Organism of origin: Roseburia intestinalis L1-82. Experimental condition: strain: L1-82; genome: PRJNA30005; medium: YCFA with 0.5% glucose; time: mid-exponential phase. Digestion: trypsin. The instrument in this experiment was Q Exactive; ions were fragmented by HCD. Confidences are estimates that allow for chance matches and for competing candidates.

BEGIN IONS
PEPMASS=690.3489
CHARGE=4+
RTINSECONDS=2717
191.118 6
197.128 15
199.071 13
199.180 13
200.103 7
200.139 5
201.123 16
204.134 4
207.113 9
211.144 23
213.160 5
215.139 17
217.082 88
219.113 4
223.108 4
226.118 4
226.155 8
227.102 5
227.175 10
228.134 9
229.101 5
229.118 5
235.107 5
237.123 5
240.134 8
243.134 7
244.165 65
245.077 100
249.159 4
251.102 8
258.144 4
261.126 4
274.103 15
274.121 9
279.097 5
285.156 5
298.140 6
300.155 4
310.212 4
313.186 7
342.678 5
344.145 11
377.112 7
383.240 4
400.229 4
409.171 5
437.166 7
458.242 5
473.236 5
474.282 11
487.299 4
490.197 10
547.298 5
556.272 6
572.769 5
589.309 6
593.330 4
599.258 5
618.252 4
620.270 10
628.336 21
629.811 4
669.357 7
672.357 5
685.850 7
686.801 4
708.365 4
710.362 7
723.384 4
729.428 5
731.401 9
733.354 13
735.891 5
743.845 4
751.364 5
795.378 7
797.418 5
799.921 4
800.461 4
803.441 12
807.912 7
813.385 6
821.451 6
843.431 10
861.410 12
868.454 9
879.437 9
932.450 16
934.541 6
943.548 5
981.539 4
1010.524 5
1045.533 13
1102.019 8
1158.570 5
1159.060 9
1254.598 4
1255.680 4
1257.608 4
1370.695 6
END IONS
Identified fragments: 244.165 -> y(2), 473.236 -> y(4), 237.123 -> y(4)++, 620.270 -> y(5), 733.354 -> y(6), 861.410 -> y(7), 932.450 -> y(8), 1045.533 -> y(9), 245.077 -> b(2), 344.145 -> b(3), 226.155 -> y(2)-H2O, 556.272 -> y(5)-CH4SO, 669.357 -> y(6)-CH4SO, 797.418 -> y(7)-CH4SO, 868.454 -> y(8)-CH4SO, 981.539 -> y(9)-CH4SO, 217.082 -> a(2), 240.134 -> int. VSA-H2O, 258.144 -> int. VSA, 274.103 -> int. SAD, 313.186 -> int. LAQ, 377.112 -> int. M(+15.99)ND, 437.166 -> int. SADY, 490.197 -> int. IM(+15.99)ND
Candidate: DEVSADYIAHEKEILLAQIM(+15.99)NDPK
Conf.: probable
Other contenders: none found
PTMs: oxidation on M20; Mass error: +4.8 ppm; Intensity explained: 46%; Backbone bonds with an ion: 9 of 23; Source protein: Elongation factor Ts (tsf, C7GBS4); Position in protein: 201-224; Taxon: Roseburia intestinalis; Residues whose order the peaks leave open: D1-E2, S4-L15, N21-D22, P23-K24